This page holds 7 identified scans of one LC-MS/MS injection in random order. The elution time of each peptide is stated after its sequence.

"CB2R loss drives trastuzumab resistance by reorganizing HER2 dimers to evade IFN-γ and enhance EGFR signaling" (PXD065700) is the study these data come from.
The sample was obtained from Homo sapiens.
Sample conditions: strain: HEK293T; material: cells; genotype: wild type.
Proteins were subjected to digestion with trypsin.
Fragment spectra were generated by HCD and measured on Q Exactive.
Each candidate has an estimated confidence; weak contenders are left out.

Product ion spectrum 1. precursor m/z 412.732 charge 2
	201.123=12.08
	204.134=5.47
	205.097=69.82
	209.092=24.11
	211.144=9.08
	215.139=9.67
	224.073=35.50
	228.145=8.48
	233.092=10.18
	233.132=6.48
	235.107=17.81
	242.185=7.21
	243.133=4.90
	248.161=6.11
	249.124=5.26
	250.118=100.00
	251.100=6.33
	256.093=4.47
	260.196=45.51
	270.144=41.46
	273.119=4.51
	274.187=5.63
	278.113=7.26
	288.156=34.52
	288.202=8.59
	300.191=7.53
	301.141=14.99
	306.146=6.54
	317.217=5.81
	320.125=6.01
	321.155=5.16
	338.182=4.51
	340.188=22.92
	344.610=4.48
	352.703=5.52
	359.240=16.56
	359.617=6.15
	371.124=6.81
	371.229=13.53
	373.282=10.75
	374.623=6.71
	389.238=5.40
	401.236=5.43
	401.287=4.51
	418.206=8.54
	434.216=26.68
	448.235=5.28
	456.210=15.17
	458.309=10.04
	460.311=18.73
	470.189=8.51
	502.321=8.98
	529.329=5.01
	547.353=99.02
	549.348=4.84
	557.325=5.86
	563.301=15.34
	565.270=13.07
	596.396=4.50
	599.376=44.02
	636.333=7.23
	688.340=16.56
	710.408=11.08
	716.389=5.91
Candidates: {"YNSSLIK": "85%", "other": "15%"}
Fragment ions:
y2: 260.20
y3: 373.28
y4: 460.31
y5: 547.35
b2: 278.11
b5: 565.27
y2-H2O: 242.19
y5-H2O: 529.33
a2: 250.12
internal SSL-H2O: 270.14
internal SSL: 288.16
RT: 37.4 min

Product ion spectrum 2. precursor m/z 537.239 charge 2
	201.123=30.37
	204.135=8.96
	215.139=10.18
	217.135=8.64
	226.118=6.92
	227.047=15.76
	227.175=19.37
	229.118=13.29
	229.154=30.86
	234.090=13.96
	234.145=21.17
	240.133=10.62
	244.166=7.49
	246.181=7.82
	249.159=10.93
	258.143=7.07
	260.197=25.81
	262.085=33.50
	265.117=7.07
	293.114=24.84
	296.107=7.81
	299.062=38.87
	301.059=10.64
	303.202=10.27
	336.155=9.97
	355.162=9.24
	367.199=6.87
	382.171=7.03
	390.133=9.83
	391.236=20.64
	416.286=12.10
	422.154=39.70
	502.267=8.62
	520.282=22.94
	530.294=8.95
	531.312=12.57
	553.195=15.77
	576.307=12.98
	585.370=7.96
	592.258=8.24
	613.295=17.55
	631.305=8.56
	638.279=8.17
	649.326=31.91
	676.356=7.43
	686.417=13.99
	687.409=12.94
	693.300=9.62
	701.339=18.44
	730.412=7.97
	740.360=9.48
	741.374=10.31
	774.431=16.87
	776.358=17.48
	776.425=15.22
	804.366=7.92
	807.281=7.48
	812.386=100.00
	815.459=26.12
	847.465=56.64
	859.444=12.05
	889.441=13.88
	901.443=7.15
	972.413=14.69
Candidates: {"TC[+57.0215]YEEMLK": "99%"}
Fragment ions:
y2: 260.20
y3: 391.24
y4: 520.28
y5: 649.33
y6: 812.39
y7: 972.41
b2: 262.09
y4-H2O: 502.27
y5-H2O: 631.31
a2: 234.09
internal EEM: 390.13
internal YEE: 422.15
internal YEEM: 553.20
RT: 41.2 min

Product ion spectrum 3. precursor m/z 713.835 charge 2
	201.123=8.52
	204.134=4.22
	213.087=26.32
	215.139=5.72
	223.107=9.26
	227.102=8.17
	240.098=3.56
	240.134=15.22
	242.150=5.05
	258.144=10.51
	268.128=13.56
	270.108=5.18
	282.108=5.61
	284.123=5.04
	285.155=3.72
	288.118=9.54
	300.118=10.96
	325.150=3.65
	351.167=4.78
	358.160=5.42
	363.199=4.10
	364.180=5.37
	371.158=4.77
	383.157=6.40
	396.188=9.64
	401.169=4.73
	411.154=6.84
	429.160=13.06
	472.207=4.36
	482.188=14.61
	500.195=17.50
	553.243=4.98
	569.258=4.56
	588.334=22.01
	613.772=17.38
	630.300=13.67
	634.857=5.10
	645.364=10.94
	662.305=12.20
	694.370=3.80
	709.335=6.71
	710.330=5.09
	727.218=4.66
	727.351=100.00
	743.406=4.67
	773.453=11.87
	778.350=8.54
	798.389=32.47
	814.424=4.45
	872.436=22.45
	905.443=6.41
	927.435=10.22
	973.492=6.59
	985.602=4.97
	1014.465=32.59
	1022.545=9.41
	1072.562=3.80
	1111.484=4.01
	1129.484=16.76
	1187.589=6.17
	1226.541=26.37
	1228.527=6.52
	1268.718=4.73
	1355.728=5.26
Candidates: {"TVPDSEAPPGWDR": "99%"}
Fragment ions:
y5: 630.30
y6: 727.35
y6^2: 364.18
y7: 798.39
y8: 927.44
y9: 1014.47
y10: 1129.48
y11: 1226.54
y11^2: 613.77
b2: 201.12
y6-H2O: 709.34
y6-NH3: 710.33
y10-H2O: 1111.48
internal PD: 213.09
internal SEA-H2O: 270.11
internal PDS-H2O: 282.11
internal SEA: 288.12
internal PDS: 300.12
internal PDSE: 429.16
internal PDSEA: 500.20
internal PPGWD: 553.24
RT: 41.8 min

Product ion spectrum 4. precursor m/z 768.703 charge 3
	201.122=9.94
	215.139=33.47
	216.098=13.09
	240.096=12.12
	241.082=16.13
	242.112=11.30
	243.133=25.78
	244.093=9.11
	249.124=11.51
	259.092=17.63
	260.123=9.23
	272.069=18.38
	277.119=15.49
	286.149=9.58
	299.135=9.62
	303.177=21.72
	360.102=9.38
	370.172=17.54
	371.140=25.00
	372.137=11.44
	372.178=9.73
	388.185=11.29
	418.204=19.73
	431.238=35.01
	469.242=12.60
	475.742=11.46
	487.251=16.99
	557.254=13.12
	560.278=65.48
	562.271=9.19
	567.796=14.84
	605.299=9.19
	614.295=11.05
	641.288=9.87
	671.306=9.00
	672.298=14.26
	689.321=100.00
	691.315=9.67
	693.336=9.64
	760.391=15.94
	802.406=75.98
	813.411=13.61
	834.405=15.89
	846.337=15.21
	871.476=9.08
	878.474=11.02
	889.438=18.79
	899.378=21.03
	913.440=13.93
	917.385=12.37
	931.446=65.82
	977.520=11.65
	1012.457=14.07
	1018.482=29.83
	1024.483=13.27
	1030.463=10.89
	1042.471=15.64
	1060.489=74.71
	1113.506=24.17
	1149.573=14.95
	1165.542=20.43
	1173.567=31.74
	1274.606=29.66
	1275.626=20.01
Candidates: {"TASGAVDEDALTLEELEEQQR": "99%"}
Fragment ions:
y2: 303.18
y3: 431.24
y4: 560.28
y5: 689.32
y6: 802.41
y7: 931.45
y8: 1060.49
y9: 1173.57
b3: 260.12
b5: 388.19
b6: 487.25
b10: 917.39
b11: 1030.46
y2-NH3: 286.15
y5-H2O: 671.31
y5-NH3: 672.30
y7-H2O: 913.44
y8-H2O: 1042.47
b3-H2O: 242.11
b4-H2O: 299.14
b5-H2O: 370.17
b6-H2O: 469.24
b10-H2O: 899.38
b11-H2O: 1012.46
b12-H2O: 1113.51
internal LT: 215.14
internal ASG: 216.10
internal EE-H2O: 241.08
internal LE: 243.13
internal EE: 259.09
internal DED: 360.10
internal LEE: 372.18
RT: 62.2 min

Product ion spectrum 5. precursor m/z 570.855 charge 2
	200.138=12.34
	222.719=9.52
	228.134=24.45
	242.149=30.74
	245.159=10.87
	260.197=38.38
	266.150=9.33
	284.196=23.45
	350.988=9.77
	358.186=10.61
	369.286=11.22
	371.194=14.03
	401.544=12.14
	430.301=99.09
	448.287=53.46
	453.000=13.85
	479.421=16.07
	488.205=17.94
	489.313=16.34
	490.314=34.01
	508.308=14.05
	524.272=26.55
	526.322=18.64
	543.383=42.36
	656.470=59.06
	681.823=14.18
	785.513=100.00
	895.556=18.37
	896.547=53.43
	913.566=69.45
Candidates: {"GGIQELIGLIK": "99%"}
Fragment ions:
y2: 260.20
y4: 430.30
y5: 543.38
y6: 656.47
y7: 785.51
y8: 913.57
b3: 228.13
y8-H2O: 895.56
y8-NH3: 896.55
y8-H2O^2: 448.29
a3: 200.14
internal IQ: 242.15
internal LIG: 284.20
internal IQE: 371.19
RT: 75.4 min

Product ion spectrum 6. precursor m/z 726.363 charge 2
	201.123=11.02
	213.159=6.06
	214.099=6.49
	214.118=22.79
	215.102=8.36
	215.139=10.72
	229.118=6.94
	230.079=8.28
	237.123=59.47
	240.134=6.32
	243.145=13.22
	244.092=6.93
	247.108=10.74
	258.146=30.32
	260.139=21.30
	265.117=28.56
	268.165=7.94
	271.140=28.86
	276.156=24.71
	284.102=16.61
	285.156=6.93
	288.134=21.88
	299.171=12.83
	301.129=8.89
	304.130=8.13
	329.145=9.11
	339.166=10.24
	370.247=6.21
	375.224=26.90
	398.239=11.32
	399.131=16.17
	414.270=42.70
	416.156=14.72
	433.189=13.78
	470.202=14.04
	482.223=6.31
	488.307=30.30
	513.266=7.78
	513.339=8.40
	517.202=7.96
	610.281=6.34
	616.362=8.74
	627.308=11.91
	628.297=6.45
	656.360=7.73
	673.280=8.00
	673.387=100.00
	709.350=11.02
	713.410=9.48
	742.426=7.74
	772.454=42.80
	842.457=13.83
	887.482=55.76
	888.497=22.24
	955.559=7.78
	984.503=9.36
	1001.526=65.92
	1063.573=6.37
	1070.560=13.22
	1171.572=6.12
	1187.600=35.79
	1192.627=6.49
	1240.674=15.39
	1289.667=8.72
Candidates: {"YTWNDVGQLVEK": "99%"}
Fragment ions:
y2: 276.16
y3: 375.22
y4: 488.31
y5: 616.36
y6: 673.39
y7: 772.45
y8: 887.48
y9: 1001.53
y10: 1187.60
b2: 265.12
y2-H2O: 258.15
y6-NH3: 656.36
y9-NH3: 984.50
b2-H2O: 247.11
b3-H2O: 433.19
a2: 237.12
internal VE-CO: 201.12
internal LV: 213.16
internal DV: 215.10
internal VE: 229.12
internal ND: 230.08
internal TW-CO: 260.14
internal VGQ: 285.16
internal TW: 288.13
internal GQL: 299.17
internal WN: 301.13
internal NDV: 329.15
internal VGQL: 398.24
internal WND: 416.16
internal TWND: 517.20
RT: 60.4 min

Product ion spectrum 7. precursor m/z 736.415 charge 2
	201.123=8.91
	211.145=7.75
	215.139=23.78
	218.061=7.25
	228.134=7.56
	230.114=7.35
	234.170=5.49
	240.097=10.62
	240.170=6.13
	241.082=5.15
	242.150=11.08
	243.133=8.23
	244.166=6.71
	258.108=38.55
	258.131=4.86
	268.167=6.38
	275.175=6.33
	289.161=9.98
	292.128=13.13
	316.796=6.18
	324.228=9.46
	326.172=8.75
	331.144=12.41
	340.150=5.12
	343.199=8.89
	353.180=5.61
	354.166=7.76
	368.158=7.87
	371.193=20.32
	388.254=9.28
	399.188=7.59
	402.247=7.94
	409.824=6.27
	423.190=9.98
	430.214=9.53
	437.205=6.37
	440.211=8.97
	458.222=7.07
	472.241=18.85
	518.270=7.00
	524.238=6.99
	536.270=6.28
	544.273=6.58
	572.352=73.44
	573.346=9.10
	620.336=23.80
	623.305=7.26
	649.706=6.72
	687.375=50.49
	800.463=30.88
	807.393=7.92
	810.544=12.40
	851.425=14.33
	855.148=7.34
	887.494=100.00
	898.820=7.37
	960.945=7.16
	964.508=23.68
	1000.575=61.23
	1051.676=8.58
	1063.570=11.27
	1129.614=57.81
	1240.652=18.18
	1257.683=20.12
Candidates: {"TLQELSIDGLLNR": "99%"}
Fragment ions:
y2: 289.16
y3: 402.25
y5: 572.35
y6: 687.38
y7: 800.46
y8: 887.49
y9: 1000.58
y10: 1129.61
y11: 1257.68
b2: 215.14
b3: 343.20
b4: 472.24
y11-NH3: 1240.65
y11-H2O^2: 620.34
b3-NH3: 326.17
internal LS: 201.12
internal LN: 228.13
internal QE-CO: 230.11
internal QE-H2O: 240.10
internal LQ: 242.15
internal EL: 243.13
internal QE: 258.11
internal LQE-H2O: 353.18
internal LQE: 371.19
internal QELS: 458.22
RT: 68.9 min